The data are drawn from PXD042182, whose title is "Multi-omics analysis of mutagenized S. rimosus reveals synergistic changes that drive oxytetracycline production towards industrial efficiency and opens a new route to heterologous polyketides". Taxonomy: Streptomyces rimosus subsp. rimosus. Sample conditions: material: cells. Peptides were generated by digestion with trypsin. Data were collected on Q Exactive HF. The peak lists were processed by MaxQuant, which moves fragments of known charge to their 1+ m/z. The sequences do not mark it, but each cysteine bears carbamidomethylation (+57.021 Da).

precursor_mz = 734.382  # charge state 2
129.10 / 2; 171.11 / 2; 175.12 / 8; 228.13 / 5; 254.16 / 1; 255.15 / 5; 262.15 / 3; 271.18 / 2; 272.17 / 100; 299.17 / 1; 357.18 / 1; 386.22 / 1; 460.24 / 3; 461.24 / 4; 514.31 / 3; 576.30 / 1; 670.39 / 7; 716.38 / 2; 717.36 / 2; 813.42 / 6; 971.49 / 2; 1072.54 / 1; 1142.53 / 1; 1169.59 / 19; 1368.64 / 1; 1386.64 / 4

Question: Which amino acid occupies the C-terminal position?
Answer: Arginine, R.

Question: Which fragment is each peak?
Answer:
mz,ion
171.11,b2
175.12,y1
228.13,b3
271.18,a4
299.17,b4
357.18,PTGT internal
386.22,y3
514.31,y4
576.30,y11-H2O^2
813.42,y7
971.49,y9
1072.54,y10
1169.59,y11

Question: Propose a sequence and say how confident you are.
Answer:
- GLGAPTGTPSDKPNR (99%)